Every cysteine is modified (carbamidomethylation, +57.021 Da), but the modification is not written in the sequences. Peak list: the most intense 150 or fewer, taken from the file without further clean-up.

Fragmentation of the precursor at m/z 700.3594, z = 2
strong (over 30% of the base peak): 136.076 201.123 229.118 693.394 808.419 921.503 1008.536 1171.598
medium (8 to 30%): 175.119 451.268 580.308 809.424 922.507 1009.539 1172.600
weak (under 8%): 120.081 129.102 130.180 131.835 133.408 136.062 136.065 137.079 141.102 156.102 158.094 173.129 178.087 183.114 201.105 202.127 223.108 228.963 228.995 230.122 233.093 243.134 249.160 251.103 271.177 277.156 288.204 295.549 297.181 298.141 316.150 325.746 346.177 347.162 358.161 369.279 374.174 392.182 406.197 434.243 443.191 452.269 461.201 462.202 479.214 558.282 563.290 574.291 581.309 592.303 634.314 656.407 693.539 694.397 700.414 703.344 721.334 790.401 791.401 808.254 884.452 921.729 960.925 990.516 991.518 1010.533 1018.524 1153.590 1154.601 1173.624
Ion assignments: y1 175.119, y2 288.204, y3 451.268, y4 580.308, y5 693.394, y6 808.419, y7 921.503, y8 1008.536, y9 1171.598, b2 229.118, b3 392.182, b4 479.214, b5 592.303, y1-NH3 158.094, y2-NH3 271.177, y3-NH3 434.243, y6-NH3 791.401, y8-NH3 991.518, y9-H2O 1153.590, b3-H2O 374.174, b4-H2O 461.201, b5-H2O 574.291, a2 201.123, internal YS-CO 223.108, internal YS-H2O 233.093, internal IE 243.134, internal LY-CO 249.160, internal YS 251.103, internal LY 277.156, internal SLD-H2O 298.141, internal SLD 316.150, internal DIE 358.161, internal IEY 406.197, imm(Y) 136.076, imm(Y) M+1 137.079, a2 M+1 202.127, b2 M+1 230.122, y3 M+1 452.269, b4-H2O M+1 462.202, y4 M+1 581.309, y5 M+1 694.397, y6 M+1 809.424, y7 M+1 922.507, y8 M+1 1009.539, y8 M+2 1010.533, y9-H2O M+1 1154.601, y9 M+1 1172.600
Shortlist:
* DLYSLDIEYLR - high
Modified residues: none; Chemical formula: C64H98N14O21; Theoretical neutral mass: 1398.7031 Da; Precursor mass error: +0.8 ppm; Share of listed intensity explained: 90%; Cleavages seen: 9 of 10; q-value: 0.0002

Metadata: Conditions of this sample: organism: Metallosphaera javensis; material: whole cells; treatment: none (host monoculture). Proteins were subjected to digestion with trypsin. The measurements used Orbitrap Exploris 480 as the mass spectrometer and HCD for fragmentation.